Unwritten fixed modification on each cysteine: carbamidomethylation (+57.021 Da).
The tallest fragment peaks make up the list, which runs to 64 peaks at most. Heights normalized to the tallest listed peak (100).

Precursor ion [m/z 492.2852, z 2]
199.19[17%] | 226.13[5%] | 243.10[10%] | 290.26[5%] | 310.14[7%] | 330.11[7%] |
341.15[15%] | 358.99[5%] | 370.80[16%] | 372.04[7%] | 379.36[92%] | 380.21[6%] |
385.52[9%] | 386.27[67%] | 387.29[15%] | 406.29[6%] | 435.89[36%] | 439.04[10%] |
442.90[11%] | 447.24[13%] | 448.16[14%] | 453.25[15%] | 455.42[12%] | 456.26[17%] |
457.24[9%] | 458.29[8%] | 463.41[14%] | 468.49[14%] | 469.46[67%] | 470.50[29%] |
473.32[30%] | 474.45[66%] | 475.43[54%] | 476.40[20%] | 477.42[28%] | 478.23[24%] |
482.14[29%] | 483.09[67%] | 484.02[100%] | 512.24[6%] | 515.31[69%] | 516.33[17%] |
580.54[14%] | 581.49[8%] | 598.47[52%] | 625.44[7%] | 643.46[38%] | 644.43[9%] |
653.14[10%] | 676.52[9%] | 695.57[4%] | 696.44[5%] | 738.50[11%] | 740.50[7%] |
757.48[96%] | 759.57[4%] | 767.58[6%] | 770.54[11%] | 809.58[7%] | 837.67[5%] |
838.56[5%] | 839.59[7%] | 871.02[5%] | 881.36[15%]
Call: LLNKEPNR (prob. 99%)
Elemental formula: C42H74N14O13
Precursor error: -0.1 ppm
Intensity explained: 51%
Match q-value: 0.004
Peptide ends: one end was not made by the enzyme
Order not shown by the fragments: none
What each peak is:
mz,ion
199.19,a2
341.15,b3
379.36,y6++
386.27,y3
387.29,y3 isotope
435.89,y7++
469.46,b4
470.50,b4 isotope
483.09,prec-H2O++
515.31,y4
516.33,y4 isotope
598.47,b5
625.44,y5-H2O
643.46,y5
644.43,y5 isotope
695.57,b6
740.50,y6-NH3
757.48,y6
809.58,b7

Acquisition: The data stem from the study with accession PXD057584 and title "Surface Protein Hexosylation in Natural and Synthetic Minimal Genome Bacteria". Species listed for the study: Mycoplasmoides genitalium G37 and Mycoplasma mycoides subsp. capri str. GM12. Proteins were proteolysed with trypsin. Data acquired on LTQ Orbitrap Velos Pro. Fragment tolerance: 0.5 m/z.